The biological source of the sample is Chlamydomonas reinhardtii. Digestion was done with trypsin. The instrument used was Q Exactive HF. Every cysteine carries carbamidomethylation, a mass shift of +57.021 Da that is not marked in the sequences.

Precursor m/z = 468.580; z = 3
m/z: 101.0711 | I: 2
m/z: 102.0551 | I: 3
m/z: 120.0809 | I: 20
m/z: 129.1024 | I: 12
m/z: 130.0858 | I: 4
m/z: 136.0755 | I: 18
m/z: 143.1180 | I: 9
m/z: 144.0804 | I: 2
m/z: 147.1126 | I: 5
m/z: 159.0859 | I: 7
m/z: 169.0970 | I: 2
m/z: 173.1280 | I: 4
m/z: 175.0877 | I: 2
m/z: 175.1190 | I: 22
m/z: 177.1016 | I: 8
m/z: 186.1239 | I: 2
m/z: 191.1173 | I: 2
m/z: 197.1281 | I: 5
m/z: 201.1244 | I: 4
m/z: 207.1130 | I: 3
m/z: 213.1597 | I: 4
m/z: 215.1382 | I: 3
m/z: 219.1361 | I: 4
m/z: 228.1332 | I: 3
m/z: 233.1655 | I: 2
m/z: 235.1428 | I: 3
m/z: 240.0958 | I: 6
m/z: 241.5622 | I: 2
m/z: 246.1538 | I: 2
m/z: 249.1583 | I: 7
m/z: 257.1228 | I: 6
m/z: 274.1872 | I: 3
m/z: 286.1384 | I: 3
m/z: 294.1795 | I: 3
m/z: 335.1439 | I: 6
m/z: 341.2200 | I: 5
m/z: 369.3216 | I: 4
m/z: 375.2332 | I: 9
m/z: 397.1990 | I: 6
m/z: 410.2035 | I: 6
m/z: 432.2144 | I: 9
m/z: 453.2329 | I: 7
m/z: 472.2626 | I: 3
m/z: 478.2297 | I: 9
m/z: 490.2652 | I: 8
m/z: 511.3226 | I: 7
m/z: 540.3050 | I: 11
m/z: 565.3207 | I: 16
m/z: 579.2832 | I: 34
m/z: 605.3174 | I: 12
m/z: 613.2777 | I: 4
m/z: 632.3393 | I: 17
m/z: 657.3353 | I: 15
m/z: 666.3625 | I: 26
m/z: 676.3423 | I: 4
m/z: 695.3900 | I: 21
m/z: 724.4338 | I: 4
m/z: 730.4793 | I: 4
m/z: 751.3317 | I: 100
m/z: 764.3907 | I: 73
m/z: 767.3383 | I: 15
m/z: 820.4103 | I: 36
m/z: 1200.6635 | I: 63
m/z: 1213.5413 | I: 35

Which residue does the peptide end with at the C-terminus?
R, that is, arginine.

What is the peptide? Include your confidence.
VIQQALGDFQER
Reliability: secure
Other contenders: none close

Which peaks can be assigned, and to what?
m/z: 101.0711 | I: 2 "imm. Q"
m/z: 102.0551 | I: 3 "imm. E"
m/z: 120.0809 | I: 20 "imm. F"
m/z: 129.1024 | I: 12 "?"
m/z: 130.0858 | I: 4 "?"
m/z: 136.0755 | I: 18 "?"
m/z: 143.1180 | I: 9 "?"
m/z: 144.0804 | I: 2 "?"
m/z: 147.1126 | I: 5 "?"
m/z: 159.0859 | I: 7 "?"
m/z: 169.0970 | I: 2 "?"
m/z: 173.1280 | I: 4 "?"
m/z: 175.0877 | I: 2 "?"
m/z: 175.1190 | I: 22 "y1"
m/z: 177.1016 | I: 8 "?"
m/z: 186.1239 | I: 2 "?"
m/z: 191.1173 | I: 2 "?"
m/z: 197.1281 | I: 5 "?"
m/z: 201.1244 | I: 4 "?"
m/z: 207.1130 | I: 3 "?"
m/z: 213.1597 | I: 4 "b2"
m/z: 215.1382 | I: 3 "?"
m/z: 219.1361 | I: 4 "?"
m/z: 228.1332 | I: 3 "?"
m/z: 233.1655 | I: 2 "?"
m/z: 235.1428 | I: 3 "?"
m/z: 240.0958 | I: 6 "?"
m/z: 241.5622 | I: 2 "?"
m/z: 246.1538 | I: 2 "?"
m/z: 249.1583 | I: 7 "?"
m/z: 257.1228 | I: 6 "?"
m/z: 274.1872 | I: 3 "?"
m/z: 286.1384 | I: 3 "internal-LGD"
m/z: 294.1795 | I: 3 "?"
m/z: 335.1439 | I: 6 "?"
m/z: 341.2200 | I: 5 "b3"
m/z: 369.3216 | I: 4 "?"
m/z: 375.2332 | I: 9 "?"
m/z: 397.1990 | I: 6 "?"
m/z: 410.2035 | I: 6 "?"
m/z: 432.2144 | I: 9 "y3"
m/z: 453.2329 | I: 7 "?"
m/z: 472.2626 | I: 3 "?"
m/z: 478.2297 | I: 9 "?"
m/z: 490.2652 | I: 8 "?"
m/z: 511.3226 | I: 7 "?"
m/z: 540.3050 | I: 11 "b5"
m/z: 565.3207 | I: 16 "?"
m/z: 579.2832 | I: 34 "y4"
m/z: 605.3174 | I: 12 "?"
m/z: 613.2777 | I: 4 "?"
m/z: 632.3393 | I: 17 "?"
m/z: 657.3353 | I: 15 "?"
m/z: 666.3625 | I: 26 "?"
m/z: 676.3423 | I: 4 "?"
m/z: 695.3900 | I: 21 "?"
m/z: 724.4338 | I: 4 "?"
m/z: 730.4793 | I: 4 "?"
m/z: 751.3317 | I: 100 "y6"
m/z: 764.3907 | I: 73 "?"
m/z: 767.3383 | I: 15 "?"
m/z: 820.4103 | I: 36 "?"
m/z: 1200.6635 | I: 63 "?"
m/z: 1213.5413 | I: 35 "?"

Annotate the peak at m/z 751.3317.
At m/z 751.3317: y6, corresponding to the last 6 residues (GDFQER), charge 1+.

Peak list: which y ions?
y1, y3, y4 and y6.

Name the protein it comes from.
Uncharacterized protein (CHLRE_12g551900v5, A8IYJ5), residues 68 to 79.